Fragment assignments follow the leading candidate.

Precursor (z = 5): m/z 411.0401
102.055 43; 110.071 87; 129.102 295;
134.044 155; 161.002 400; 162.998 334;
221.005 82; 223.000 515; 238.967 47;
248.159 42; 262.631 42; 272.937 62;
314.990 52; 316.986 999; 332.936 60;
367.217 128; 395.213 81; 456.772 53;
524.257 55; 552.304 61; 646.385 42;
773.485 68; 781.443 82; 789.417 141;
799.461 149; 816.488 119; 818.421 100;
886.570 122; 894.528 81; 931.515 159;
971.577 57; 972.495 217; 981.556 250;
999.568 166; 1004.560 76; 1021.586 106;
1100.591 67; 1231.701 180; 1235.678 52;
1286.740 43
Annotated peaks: y2+ at 248.159; y5+ at 646.385; y7+ at 816.488; y8+ at 931.515; y11+ at 1286.740; b3+ at 395.213; b4+ at 524.257; b4++ at 262.631; b8+ at 1021.586; b10+ at 1235.678; y1-H2O+ at 129.102; y7-NH3+ at 799.461; b8-NH3+ at 1004.560; a3+ at 367.217; imm E at 102.055; imm H at 110.071
Match: RTHEIKKQVDGLIRETK
Reliability: 99%
Share of listed intensity explained: 26%
Cleavages seen: 8 of 16
Order not fixed by the main ion series: R1-H3, I5-K6, K7-Q8, G11-L12, I13-E15, T16-K17

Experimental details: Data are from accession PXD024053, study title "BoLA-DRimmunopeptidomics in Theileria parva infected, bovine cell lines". Source species: Bos taurus. These peptides were analyzed without prior protease digestion.